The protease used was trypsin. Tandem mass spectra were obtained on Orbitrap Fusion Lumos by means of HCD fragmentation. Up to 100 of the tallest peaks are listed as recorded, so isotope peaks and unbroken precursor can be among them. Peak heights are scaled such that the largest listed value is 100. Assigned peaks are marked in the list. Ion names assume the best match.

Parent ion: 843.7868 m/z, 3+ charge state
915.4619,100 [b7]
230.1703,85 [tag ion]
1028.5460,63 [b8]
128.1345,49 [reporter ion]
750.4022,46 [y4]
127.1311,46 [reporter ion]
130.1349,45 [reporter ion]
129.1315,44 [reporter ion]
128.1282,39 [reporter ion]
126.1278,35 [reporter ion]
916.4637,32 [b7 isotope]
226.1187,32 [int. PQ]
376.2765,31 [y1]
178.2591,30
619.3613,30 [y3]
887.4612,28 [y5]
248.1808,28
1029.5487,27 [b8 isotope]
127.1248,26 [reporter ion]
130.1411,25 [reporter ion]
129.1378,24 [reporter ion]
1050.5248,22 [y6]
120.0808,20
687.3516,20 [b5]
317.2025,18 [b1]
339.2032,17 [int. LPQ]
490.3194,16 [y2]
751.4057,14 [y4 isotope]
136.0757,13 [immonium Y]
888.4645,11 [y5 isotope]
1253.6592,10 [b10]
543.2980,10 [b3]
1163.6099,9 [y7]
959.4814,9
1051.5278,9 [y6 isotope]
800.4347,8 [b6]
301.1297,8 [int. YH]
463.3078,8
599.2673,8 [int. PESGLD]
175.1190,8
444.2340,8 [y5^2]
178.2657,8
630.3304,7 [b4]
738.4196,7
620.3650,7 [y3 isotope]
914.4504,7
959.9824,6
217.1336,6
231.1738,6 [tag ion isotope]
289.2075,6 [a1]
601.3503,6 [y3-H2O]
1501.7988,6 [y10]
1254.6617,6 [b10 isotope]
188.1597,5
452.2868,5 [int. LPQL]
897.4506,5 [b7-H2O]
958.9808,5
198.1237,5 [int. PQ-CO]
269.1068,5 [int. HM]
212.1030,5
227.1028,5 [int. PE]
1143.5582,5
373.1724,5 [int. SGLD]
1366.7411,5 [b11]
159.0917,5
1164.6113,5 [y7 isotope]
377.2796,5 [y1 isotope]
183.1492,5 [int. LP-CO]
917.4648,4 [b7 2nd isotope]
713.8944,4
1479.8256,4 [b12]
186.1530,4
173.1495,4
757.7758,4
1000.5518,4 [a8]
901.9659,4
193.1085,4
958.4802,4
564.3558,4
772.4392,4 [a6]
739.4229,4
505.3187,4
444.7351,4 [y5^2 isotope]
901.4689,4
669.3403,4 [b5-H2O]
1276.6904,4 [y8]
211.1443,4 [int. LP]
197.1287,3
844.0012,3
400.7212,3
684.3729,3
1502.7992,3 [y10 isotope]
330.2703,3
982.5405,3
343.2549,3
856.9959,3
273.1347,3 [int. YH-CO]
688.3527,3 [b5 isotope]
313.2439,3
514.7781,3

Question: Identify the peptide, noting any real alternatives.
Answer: [TMT6plex]-SPESGLDLPQLLYHMENK[TMT6plex] (prob. 99%)

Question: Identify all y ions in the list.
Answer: y1, y2, y3, y4, y5, y6, y7, y8 and y10.

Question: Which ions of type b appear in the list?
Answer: b1, b3, b4, b5, b6, b7, b8, b10, b11 and b12.

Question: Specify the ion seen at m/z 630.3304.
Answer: The peak at m/z 630.3304 is b4: the first 4 residues (SPES), charge 1+.

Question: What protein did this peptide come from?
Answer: Inositol polyphosphate 1-phosphatase (LOC100755639, A0A9J7FBF3), residues 339 to 356 (not unique: other genes encoding it, 2).